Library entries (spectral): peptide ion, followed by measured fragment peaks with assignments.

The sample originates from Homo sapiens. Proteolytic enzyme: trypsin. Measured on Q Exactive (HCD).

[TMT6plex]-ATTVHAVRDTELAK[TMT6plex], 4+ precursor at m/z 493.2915
175.119 7
181.108 5 int(HA-CO)
184.097 18
209.103 12 int(HA)
222.163 63
230.170 96 whole tag
248.181 23
255.109 6
264.173 42
273.212 12 a(1)
290.687 12
299.692 75
301.207 24 b(1)
315.259 20
326.679 12
335.683 30
343.254 34
370.218 5 b(5) 2+
370.720 6
376.275 62 y(1)
384.244 6 b(2)-H2O
402.255 50 b(2)
404.189 11
405.736 5 b(6) 2+
426.292 18
439.779 25
443.318 26
447.313 79 y(2)
456.931 21 y(10) 3+
459.275 29
475.309 22 a(3)
485.292 32 b(3)-H2O
503.303 100 b(3)
517.273 32
527.789 6
532.282 22
555.333 25
560.397 27 y(3)
574.377 25 a(4)
580.845 16 y(8) 2+
582.322 12 b(9)-NH3 2+
584.318 6
584.360 11 b(4)-H2O
584.813 16
585.306 11
593.821 12
602.372 52 b(4)
607.356 6 y(9)-H2O 2+
616.364 84 y(9) 2+
627.361 6
628.340 7
632.300 43
644.335 14
645.367 19
652.349 7
670.361 61
684.893 32 y(10) 2+
689.441 5 y(4)
691.884 16
692.385 17
705.880 20 b(11) 2+
745.381 34
790.490 7 y(5)
1074.588 6
Confidence in the match: firm, 99%

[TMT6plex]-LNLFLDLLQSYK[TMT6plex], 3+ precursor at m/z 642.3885
120.081 42 immonium F
136.076 6 immonium Y
155.070 3
159.092 3
182.003 2
185.092 2
185.190 2
195.038 2
198.088 3
199.072 3
199.108 3
201.123 3 int(LD-CO)
227.102 3
227.175 3 int(LL)
229.118 10 int(LD)
230.170 43 whole tag
230.422 2
233.165 2
242.150 3 int(LQ)
248.181 13
249.631 2
260.096 2
263.191 4
278.927 2
289.849 3
312.193 3
343.253 6 b(1)
345.395 2
363.842 3
368.712 4 y(4)-H2O 2+
369.215 5
376.276 60 y(1)
381.213 11
382.303 2
385.245 3
388.186 5
388.952 2
396.928 2
410.733 3
447.313 4
457.297 24 b(2)
463.308 10
474.307 3
491.227 3
539.340 24 y(2)
542.386 5 a(3)
569.377 3
570.382 48 b(3)
582.609 3
599.371 4
604.307 4
626.370 35 y(3)
647.429 6
717.449 36 b(4)
736.418 4 y(4)-H2O
737.403 17 y(4)-NH3
754.428 19 y(4)
830.533 6 b(5)
870.007 3
945.559 100 b(6)
982.604 4
1007.565 4
1058.641 14 b(7)
1193.520 3
Confidence in the match: firm, 99%

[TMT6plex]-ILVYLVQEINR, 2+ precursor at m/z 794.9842
120.081 22
136.076 27 immonium Y
155.070 28
158.092 6 y(1)-NH3
175.119 38 y(1)
183.113 7
183.149 19
184.097 24
187.108 10
188.160 6
190.053 21
198.076 42
200.139 6
211.144 16
213.086 8
215.139 8
228.135 10
229.119 7
230.170 100 whole tag
247.129 28
248.180 28
255.109 7
258.109 7
305.080 9
315.260 37 a(1)
343.254 56 b(1)
360.213 7
361.139 7
365.239 34
376.223 7 int(LVY)
376.276 22
430.286 17
456.339 42 b(2)
490.288 10
555.406 29 b(3)
561.326 18
575.373 6
590.303 22
675.358 7
703.387 8
718.469 19 b(4)
745.381 10
773.406 25
788.442 6
825.390 9
831.551 30 b(5)
836.456 8
858.463 6
866.448 8
930.619 11 b(6)
974.505 17
1001.525 30
1034.561 22 y(8)
1058.677 6 b(7)
1133.633 25 y(9)
1144.617 7
1246.717 28 y(10)
1247.704 8
1430.833 7
1431.843 32
1432.828 10
1434.848 39
1489.515 6
1517.800 10
Confidence in the match: firm, 99%